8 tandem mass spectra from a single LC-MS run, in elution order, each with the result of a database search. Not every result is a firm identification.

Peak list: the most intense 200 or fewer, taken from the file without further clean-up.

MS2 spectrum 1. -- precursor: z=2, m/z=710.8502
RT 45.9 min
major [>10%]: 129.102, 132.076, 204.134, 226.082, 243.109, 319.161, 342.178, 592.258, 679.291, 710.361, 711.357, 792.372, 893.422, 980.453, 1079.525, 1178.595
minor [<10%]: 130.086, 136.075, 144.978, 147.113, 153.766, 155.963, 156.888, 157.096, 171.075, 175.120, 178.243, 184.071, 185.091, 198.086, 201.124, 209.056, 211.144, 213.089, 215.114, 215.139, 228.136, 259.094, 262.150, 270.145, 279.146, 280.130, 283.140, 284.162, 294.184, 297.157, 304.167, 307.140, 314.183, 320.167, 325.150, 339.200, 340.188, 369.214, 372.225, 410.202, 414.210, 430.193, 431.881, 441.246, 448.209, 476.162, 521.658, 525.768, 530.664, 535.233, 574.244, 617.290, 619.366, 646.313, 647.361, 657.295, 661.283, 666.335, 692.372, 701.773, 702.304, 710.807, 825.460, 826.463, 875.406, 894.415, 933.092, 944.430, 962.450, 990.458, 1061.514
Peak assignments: 147.11 y1 +K, 204.13 y2 +G, 319.16 y3 +N(+0.98), 448.21 y4 +E, 535.23 y5 +S, 592.26 y6 +G, 679.29 y7 +S, 792.37 y8 +I, 893.42 y9 +T, 980.45 y10 +S, 1079.53 y11 +V, 1178.60 y12 +V, 243.11 b2 +NQ, 342.18 b3 +V, 441.25 b4 +V, 129.10 y1-H2O, 130.09 y1-NH3, 430.19 y4-H2O, 574.24 y6-H2O, 661.28 y7-H2O, 875.41 y9-H2O, 962.45 y10-H2O, 1061.51 y11-H2O, 226.08 b2-NH3, 325.15 b3-NH3, 215.11 a2, 314.18 a3, 201.12 int. IS, 215.14 int. TI, 228.14 int. QV, 320.17 y3 isotope
Proposed sequence: NQVVSTISGSEN(+0.98)GK (very high)
Matched intensity: 59%

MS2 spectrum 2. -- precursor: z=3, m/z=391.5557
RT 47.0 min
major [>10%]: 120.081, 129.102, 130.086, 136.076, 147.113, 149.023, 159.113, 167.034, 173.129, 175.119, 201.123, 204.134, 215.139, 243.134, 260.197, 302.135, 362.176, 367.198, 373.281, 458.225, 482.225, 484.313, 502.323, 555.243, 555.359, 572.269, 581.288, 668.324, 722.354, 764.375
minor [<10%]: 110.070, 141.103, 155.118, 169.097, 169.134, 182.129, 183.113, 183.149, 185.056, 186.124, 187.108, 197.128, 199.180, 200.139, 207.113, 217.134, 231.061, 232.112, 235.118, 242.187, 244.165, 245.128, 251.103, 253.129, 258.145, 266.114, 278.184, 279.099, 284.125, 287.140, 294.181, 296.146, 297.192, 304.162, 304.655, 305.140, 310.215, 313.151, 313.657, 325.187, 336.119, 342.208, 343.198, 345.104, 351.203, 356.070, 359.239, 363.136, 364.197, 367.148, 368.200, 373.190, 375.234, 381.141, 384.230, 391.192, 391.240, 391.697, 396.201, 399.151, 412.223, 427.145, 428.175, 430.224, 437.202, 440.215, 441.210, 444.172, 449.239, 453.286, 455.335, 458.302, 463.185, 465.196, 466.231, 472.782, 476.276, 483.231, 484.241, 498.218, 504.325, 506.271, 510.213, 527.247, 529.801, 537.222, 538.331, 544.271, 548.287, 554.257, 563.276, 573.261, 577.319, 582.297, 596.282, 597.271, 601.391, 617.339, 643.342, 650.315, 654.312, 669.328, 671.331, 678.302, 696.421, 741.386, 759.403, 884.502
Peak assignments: 147.11 y1 +K, 260.20 y2 +I, 373.28 y3 +I, 502.32 y4 +E, 601.39 y5 +V, 343.20 b3 +KVN(+0.98), 458.23 b4 +D, 572.27 b5 +N, 671.33 b6 +V, 129.10 y1-H2O, 130.09 y1-NH3, 242.19 y2-H2O, 484.31 y4-H2O, 325.19 b3-H2O, 440.22 b4-H2O, 554.26 b5-H2O, 555.24 b5-NH3, 654.31 b6-NH3, 544.27 a5, 643.34 a6, 345.10 int. N(+0.98)DN, 444.17 int. VN(+0.98)DN
Proposed sequence: KVN(+0.98)DNVEIIK (high)
Matched intensity: 26%
Protein match: Uncharacterized protein (g.37650, A0A1B6GP07)

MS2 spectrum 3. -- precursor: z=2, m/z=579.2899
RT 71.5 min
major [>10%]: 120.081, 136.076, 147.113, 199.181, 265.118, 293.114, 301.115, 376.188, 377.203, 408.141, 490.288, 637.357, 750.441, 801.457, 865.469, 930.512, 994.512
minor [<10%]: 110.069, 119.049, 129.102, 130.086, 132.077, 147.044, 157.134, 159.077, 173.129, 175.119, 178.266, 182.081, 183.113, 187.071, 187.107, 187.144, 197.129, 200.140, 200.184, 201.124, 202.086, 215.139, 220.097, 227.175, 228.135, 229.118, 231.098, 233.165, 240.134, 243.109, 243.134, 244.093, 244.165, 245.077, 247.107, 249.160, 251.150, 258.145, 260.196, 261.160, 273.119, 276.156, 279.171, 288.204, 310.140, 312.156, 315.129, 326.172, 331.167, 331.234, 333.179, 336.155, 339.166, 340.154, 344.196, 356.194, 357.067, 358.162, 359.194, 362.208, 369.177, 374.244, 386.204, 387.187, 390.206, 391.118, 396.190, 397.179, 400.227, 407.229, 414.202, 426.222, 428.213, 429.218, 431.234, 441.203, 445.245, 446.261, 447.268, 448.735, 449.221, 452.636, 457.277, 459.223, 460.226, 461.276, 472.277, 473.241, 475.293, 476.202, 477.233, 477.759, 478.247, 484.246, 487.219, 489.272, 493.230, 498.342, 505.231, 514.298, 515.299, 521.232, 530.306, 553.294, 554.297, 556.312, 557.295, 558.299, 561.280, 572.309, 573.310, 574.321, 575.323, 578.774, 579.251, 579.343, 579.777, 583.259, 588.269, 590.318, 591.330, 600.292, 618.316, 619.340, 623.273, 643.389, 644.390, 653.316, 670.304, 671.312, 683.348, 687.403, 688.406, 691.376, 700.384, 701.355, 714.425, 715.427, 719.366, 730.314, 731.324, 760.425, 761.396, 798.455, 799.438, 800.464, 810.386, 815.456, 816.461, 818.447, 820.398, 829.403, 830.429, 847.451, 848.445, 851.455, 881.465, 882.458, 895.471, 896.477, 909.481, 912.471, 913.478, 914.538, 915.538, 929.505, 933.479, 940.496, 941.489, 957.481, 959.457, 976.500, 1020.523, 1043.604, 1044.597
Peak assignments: -
Proposed sequence: unassigned

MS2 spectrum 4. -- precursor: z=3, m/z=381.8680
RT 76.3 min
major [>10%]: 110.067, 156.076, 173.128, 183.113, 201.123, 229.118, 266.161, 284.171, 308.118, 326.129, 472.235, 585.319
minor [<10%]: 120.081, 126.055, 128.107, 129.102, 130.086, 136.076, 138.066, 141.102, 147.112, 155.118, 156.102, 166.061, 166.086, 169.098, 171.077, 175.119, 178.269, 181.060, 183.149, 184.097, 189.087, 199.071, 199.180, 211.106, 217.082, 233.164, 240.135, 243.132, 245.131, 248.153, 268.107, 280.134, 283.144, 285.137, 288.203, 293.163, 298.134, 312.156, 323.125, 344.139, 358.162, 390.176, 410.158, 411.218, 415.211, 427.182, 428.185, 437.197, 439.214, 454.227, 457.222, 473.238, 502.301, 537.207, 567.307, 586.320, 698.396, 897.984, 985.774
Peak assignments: 147.11 y1 +K, 284.17 y2 +H, 415.21 y3 +M, 472.24 y4 +G, 585.32 y5 +I, 293.16 y5(2+), 698.40 y6 +I, 229.12 b2 +DL, 358.16 b3 +E, 129.10 y1-H2O, 130.09 y1-NH3, 266.16 y2-H2O, 211.11 b2-H2O, 427.18 b4-H2O, 201.12 a2, 189.09 int. ES-CO, 199.07 int. ES-H2O, 217.08 int. ES, 243.13 int. LE, 326.13 int. GMH, 439.21 int. IGMH, 428.19 b4-H2O isotope, 473.24 y4 isotope, 586.32 y5 isotope
Proposed sequence: DLESIIGMHK at M+1 (very high)
Matched intensity: 56%
Protein match: Uncharacterized protein (g.23177, A0A1B6F2U8)

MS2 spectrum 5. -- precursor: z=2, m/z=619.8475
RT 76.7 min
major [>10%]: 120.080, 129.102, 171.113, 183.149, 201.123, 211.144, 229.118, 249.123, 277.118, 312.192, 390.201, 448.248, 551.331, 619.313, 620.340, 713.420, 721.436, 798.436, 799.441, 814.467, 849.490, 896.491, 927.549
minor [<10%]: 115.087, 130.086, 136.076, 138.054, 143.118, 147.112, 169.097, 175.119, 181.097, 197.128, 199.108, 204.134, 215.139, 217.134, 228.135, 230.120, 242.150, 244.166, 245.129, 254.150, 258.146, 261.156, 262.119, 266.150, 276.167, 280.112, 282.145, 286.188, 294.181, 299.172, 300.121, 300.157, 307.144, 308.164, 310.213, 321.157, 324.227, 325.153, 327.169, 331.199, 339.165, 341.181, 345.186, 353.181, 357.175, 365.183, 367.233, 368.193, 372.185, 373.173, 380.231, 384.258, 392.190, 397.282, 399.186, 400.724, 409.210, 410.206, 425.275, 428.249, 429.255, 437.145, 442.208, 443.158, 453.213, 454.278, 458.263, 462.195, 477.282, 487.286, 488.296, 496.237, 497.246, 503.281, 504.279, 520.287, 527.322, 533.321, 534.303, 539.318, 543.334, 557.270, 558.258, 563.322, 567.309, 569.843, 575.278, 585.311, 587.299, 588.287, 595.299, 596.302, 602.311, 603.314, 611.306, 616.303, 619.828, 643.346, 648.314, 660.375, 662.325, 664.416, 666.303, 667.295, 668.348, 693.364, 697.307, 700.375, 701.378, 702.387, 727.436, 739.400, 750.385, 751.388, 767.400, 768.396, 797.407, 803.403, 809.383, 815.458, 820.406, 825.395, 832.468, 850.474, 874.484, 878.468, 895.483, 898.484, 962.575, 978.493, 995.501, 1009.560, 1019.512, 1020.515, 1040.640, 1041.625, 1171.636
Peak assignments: -
Proposed sequence: unknown

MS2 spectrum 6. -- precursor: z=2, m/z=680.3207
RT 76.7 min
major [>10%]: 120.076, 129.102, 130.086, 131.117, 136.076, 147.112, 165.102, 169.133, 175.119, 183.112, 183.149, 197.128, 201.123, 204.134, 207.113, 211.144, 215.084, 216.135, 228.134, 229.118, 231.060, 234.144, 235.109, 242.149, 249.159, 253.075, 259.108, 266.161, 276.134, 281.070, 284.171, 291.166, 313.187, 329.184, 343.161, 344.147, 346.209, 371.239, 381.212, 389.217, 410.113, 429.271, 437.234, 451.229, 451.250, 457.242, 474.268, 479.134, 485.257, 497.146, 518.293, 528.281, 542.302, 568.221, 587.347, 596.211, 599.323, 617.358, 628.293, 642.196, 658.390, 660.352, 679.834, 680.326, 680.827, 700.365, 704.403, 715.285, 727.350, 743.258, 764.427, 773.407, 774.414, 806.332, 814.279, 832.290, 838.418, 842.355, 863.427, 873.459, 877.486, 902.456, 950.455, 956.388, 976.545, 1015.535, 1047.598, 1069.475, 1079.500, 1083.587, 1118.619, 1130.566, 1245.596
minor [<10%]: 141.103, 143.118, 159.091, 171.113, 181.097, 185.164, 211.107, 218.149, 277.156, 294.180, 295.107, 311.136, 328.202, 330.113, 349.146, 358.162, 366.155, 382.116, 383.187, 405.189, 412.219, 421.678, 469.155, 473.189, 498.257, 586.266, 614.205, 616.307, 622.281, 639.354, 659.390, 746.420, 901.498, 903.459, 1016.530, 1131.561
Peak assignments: 147.11 y1 +K, 204.13 y2 +G, 291.17 y3 +S, 518.29 y5 +NL, 617.36 y6 +V, 764.43 y7 +F, 901.50 y8 +H, 451.25 y8(2+), 330.11 b3 +C(+39.99)VS, 596.21 b5 +EH, 842.36 b7 +FV, 421.68 b7(2+), 956.39 b8 +N, 1069.48 b9 +L, 129.10 y1-H2O, 130.09 y1-NH3, 746.42 y7-H2O, 215.08 a2, 568.22 a5
Proposed sequence: C(+39.99)VSEHFVNLSGK (very low)

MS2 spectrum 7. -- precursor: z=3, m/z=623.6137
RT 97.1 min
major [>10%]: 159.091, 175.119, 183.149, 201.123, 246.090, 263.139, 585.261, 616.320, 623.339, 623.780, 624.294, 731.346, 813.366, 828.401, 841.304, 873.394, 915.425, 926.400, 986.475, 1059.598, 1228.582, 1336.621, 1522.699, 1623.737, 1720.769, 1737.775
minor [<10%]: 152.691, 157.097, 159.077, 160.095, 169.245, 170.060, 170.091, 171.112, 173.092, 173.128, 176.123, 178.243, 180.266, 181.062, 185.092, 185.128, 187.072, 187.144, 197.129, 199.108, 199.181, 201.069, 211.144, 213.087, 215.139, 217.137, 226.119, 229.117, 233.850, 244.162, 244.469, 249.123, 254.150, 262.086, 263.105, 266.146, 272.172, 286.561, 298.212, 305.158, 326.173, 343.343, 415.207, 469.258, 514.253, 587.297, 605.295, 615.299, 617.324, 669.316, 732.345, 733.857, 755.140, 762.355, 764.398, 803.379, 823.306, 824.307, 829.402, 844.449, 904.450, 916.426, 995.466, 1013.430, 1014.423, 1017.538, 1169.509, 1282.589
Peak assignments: 175.12 y1 +R, 469.26 y3 +FF, 616.32 y4 +F, 731.35 y5 +D, 828.40 y6 +P, 915.43 y7 +S, 1522.70 y13, 1623.74 y14 +T, 1737.78 y15 +N, 246.09 b2 +MN, 841.30 b8, 305.16 y2-NH3, 803.38 y14-H2O(2+), 1720.77 y15-NH3, 823.31 b8-H2O, 157.10 int. SP-CO, 159.08 int. TG, 173.13 int. SL-CO, 185.09 int. SP, 201.12 int. SL, 213.09 int. PD, 176.12 y1 isotope, 617.32 y4 isotope, 732.35 y5 isotope, 824.31 b8-H2O isotope, 829.40 y6 isotope, 916.43 y7 isotope
Proposed sequence: MNTGEQASLSPDFFFR with a sodium ion in place of a proton (+21.982 Da) (unlocalised) (high)
Protein match: Persulfide dioxygenase ETHE1, mitochondrial (g.29162, A0A1B6FJV1)

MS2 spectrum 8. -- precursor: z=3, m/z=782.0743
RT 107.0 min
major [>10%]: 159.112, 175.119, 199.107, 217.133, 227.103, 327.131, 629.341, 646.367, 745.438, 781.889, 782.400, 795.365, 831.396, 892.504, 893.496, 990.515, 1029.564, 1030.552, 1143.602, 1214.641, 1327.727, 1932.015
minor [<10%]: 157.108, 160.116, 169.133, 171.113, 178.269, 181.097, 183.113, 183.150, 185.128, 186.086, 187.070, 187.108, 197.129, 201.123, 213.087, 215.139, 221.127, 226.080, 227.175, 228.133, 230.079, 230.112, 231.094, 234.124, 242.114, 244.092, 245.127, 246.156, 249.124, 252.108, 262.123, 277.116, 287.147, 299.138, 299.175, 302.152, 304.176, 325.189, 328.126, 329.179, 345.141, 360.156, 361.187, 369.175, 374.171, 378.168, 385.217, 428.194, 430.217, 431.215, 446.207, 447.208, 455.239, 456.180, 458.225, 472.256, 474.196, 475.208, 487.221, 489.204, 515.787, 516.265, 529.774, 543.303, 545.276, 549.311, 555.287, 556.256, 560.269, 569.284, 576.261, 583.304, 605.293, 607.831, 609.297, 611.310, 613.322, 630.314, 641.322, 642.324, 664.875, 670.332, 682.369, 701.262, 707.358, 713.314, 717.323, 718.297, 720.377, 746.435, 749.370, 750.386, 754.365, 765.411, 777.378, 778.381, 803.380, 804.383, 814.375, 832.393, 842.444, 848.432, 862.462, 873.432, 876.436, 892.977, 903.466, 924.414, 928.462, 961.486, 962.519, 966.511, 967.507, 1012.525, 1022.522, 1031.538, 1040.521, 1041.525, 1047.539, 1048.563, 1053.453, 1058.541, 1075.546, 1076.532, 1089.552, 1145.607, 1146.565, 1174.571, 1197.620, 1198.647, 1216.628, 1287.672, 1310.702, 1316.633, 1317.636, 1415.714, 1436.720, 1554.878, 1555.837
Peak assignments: 175.12 y1 +R, 549.31 y4 +FNI, 646.37 y5 +P, 745.44 y6 +V, 892.50 y7 +F, 1029.56 y8 +H, 1143.60 y9 +N, 1214.64 y10 +A, 607.83 y10(2+), 1327.73 y11 +L, 842.44 y14(2+) +ENI, 892.98 y15(2+) +T, 1932.02 y16 +F, 966.51 y16(2+), 187.11 b2 +SV, 560.27 b5 +PEF, 157.11 y1-H2O, 385.22 y3-NH3, 629.34 y5-NH3, 1012.53 y8-NH3, 1197.62 y10-NH3, 1310.70 y11-NH3, 1022.52 y17-NH3(2+), 159.11 a2, 169.13 int. VP-CO, 185.13 int. LA, 186.09 int. AN, 197.13 int. VP, 199.11 int. PE-CO, 217.13 int. PF-CO, 221.13 int. FT-CO, 226.08 int. EN-H2O, 227.10 int. PE, 227.18 int. IL, 228.13 int. NI, 244.09 int. EN, 245.13 int. PF, 249.12 int. FT, 252.11 int. NH, 277.12 int. EF, 327.13 int. TEN-H2O, 345.14 int. TEN, 360.16 int. EFT-H2O, 374.17 int. PEF, 378.17 int. EFT, 458.23 int. TENI, 472.26 int. PFNI, 160.12 a2 isotope, 746.44 y6 isotope
Proposed sequence: SVPEFTENILANHFVPFNIR (very high)
Matched intensity: 56%
Protein match: FAS1 domain-containing protein (g.37768, A0A1B6ETK5)

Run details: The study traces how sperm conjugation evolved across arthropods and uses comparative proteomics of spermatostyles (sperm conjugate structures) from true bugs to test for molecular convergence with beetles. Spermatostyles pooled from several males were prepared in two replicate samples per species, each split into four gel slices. Proteins were subjected to digestion with trypsin. The peptides were measured on Orbitrap Fusion Lumos.